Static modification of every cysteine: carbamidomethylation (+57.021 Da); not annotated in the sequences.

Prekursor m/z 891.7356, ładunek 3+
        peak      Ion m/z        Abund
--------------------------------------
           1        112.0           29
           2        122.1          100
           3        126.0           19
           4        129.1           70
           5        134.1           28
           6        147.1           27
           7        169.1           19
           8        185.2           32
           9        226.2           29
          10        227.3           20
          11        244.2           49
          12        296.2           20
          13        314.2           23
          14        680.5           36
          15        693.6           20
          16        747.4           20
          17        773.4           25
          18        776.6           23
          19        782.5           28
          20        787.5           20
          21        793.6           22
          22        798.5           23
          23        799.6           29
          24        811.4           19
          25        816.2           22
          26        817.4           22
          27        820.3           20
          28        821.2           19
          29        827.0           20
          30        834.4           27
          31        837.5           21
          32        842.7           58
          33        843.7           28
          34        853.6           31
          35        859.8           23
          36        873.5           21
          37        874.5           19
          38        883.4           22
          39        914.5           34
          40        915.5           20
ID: unidentified

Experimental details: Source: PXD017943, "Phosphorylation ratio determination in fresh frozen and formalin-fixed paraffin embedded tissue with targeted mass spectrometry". Sample organism: Homo sapiens. Recorded for this sample: material: formalin-fixed paraffin-embedded brain tissue; clinical group: normal brain. MS instrument: Orbitrap Fusion Lumos. MS2 resolution: low (0.5 m/z tolerance).